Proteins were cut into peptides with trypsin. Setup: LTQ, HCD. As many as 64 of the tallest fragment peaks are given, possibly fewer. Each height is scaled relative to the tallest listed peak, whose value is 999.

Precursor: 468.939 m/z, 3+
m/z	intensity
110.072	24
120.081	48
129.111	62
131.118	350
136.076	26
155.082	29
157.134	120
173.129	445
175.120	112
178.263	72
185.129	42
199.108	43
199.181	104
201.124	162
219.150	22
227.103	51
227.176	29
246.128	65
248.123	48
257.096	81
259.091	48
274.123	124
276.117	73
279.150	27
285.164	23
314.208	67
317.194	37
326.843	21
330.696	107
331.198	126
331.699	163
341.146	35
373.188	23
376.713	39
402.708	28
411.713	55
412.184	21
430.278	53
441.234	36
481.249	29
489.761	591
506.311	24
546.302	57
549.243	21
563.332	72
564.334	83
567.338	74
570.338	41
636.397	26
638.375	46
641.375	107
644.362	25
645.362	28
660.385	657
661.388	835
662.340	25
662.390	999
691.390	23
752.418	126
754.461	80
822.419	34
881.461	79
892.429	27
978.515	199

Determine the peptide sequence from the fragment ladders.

The neutral mass is 1403.795 Da for the 3+ precursor at m/z 468.939.

y-ion ladder, read starting at the C-terminus, from H2O plus a proton (19.018):
y1 175.120: +156.102 = R
y3 317.194: +142.074 = a mass that would fit A + A
y4 430.278: +113.084 = L/I
y5 567.338: +137.060 = H
y6 638.375: +71.037 = A
y7 752.418: +114.043 = N
y8 881.461: +129.043 = E
y9 978.515: +97.054 = P
The gap from the last y ion to the whole peptide (MH+) is 426.29, which corresponds to a stretch of undetermined residues

b series (read from the N-terminus; start 1.007, a proton):
b2 201.124: +200.117 = a gap that could be L/I + S, or T + V
b3 314.208: +113.084 = L/I

Between the cleavages of b 314.208 and y 978.515, by the precursor mass: 113.09 = L/I

Combined: [gap 200.117]LLPENAHL[gap 142.074]R. These steps give only the mass of each gap. Any L could be I.

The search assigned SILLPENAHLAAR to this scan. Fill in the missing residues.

Gap 200.117 -> SI (200.116)
Gap 142.074 -> AA (142.074)
Total: 1403.788 Da calculated, 1403.795 Da from the precursor.

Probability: 0.99
Peak annotations:
489.761 y9²⁺
173.129 a2
978.515 y9
201.124 b2
752.418 y7
175.120 y1
881.461 y8
567.338 y5
314.208 b3
546.302 y10²⁺
430.278 y4
638.375 y6
376.713 y7²⁺
317.194 y3
441.234 y8²⁺
341.146 int(PEN)
481.249 y9-NH3²⁺
110.072 imm H
549.243 int(PENAH)
412.184 int(PENA)